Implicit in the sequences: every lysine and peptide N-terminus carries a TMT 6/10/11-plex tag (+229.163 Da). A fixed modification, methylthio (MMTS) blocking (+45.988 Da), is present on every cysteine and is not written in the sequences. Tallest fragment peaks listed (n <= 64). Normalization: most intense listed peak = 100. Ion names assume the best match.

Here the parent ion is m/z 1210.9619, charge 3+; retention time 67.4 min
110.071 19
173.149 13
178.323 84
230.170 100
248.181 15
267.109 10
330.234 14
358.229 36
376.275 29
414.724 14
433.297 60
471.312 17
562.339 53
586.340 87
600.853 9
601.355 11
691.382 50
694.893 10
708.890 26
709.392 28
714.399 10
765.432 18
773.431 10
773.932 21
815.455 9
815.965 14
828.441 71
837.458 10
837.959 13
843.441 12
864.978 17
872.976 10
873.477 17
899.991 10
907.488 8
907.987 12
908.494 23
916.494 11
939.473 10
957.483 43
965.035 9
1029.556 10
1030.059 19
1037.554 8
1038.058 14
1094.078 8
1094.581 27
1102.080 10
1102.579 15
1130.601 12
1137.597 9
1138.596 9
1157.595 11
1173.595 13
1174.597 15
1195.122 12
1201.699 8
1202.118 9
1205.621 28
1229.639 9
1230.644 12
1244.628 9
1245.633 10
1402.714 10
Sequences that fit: unknown

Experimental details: The sample was taken from Mus musculus. Conditions of this sample: strain: C57BL/6J; material: quadriceps muscle; extract: TiO2 phosphopeptide enrichment (acetyl-lysine flow-through); sex: male; mixed groups: young, aged, aged + Corylin, pooled reference. Protease: trypsin. The data come from Orbitrap Fusion Lumos.